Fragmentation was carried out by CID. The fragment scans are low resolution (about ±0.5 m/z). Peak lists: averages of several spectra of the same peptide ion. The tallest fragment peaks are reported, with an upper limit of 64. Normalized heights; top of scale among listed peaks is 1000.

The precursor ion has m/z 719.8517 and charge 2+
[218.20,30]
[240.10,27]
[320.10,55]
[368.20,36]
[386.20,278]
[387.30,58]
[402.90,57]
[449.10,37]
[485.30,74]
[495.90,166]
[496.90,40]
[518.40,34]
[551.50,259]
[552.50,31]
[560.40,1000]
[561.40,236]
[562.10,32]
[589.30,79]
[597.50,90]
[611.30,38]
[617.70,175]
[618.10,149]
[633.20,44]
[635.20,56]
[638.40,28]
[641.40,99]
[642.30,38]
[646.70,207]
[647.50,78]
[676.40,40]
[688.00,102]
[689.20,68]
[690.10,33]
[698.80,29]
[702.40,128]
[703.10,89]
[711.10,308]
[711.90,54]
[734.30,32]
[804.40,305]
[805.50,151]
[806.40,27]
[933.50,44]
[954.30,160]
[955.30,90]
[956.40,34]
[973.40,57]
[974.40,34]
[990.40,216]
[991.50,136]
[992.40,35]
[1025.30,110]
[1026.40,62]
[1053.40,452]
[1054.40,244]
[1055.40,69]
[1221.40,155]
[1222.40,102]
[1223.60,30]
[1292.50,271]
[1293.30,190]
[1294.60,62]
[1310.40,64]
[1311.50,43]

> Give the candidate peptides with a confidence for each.
#1 FGDEGEYRVPAAK (confidence 99%)

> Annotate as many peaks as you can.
{"y10^2": 560.40, "b9": 1053.40, "precursor-H2O^2": 711.10, "y7": 804.40, "y4": 386.20, "b12": 1292.50, "b9 13C": 1054.40, "y9": 990.40, "b12^2 or y12^2": 646.70, "b12 13C": 1293.30, "y11^2": 617.70, "y9^2": 495.90, "b8": 954.30, "b11": 1221.40, "y7 13C": 805.50, "y9 13C": 991.50, "b11 13C": 1222.40, "y6": 641.40, "b8 13C": 955.30, "y5": 485.30, "y4 13C": 387.30, "y9-NH3": 973.40, "y7^2": 402.90, "b6": 635.20, "b3": 320.10, "y8": 933.50, "y6 13C": 642.30, "b4": 449.10, "y4-H2O": 368.20, "y9-NH3 13C": 974.40, "y2": 218.20}